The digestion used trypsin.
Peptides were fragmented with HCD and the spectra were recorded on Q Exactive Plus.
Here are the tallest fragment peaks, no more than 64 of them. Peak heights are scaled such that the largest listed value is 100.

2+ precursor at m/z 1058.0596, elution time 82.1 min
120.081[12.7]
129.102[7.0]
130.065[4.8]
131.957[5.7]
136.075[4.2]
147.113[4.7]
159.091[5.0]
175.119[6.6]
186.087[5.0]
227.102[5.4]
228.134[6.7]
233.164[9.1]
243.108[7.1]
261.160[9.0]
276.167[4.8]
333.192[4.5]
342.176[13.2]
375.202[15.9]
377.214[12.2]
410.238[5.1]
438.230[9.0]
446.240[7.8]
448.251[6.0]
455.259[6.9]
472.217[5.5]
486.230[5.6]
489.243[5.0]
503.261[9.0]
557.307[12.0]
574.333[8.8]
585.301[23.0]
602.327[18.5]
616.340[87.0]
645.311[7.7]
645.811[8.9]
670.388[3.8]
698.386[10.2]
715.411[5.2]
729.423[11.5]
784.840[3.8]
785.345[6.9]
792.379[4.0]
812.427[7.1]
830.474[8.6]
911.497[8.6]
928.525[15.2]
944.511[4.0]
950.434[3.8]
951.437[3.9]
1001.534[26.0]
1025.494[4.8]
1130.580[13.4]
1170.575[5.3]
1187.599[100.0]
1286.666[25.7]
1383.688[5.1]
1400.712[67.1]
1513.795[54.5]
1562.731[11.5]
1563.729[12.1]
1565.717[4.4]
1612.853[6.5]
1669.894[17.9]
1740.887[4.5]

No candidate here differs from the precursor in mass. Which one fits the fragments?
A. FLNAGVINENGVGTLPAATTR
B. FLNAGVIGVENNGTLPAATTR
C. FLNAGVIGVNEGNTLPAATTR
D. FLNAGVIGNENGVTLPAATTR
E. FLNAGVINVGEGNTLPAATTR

E, FLNAGVINVGEGNTLPAATTR. Matched b and y ions by option: 18 for A, 18 for B, 20 for C, 17 for D and 23 for E.

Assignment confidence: 99%
Matched peaks: 120.081: imm F; 175.119: y1+; 186.087: int NA; 228.134: int LN; 233.164: a2+; 243.108: int NAG; 261.160: b2+; 276.167: y2+; 342.176: int NAGV; 375.202: b3+; 377.214: y3+; 446.240: b4+; 448.251: y4+; 486.230: b5-NH3+; 503.261: b5+; 574.333: a6+; 585.301: b6-NH3+; 602.327: b6+; 616.340: y6+; 698.386: b7-NH3+; 715.411: b7+; 729.423: y7+; 812.427: b8-NH3+; 830.474: y8+; 911.497: b9-NH3+; 928.525: b9+; 944.511: y9+; 1001.534: y10+; 1130.580: y11+; 1170.575: y12-NH3+; 1187.599: y12+; 1286.666: y13+; 1383.688: y14-NH3+; 1400.712: y14+; 1513.795: y15+; 1612.853: y16+; 1669.894: y17+